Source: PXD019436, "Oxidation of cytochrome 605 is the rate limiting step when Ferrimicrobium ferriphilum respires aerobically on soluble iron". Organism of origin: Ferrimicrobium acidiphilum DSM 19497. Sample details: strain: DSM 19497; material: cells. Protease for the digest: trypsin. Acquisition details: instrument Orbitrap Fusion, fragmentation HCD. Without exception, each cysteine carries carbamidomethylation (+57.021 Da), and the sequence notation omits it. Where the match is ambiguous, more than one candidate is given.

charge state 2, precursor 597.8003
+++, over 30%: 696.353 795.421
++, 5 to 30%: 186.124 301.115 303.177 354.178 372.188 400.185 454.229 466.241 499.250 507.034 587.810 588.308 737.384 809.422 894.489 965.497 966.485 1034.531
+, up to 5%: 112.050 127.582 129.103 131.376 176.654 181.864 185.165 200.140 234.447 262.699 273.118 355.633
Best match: ADNVVVMYAGR, 0.99
Calculated monoisotopic mass: 1193.5863 Da
Precursor mass error: -0.2 ppm
Backbone bonds with an ion: 5 of 10
Observed mass: 1193.586 Da
Order taken from the database: A1-N3, V6-M7, A9-R11
Annotation:
273.118  a3
301.115  b3
303.177  y3
372.188  a4
400.185  b4
466.241  y4
499.250  b5
696.353  y6
795.421  y7
894.489  y8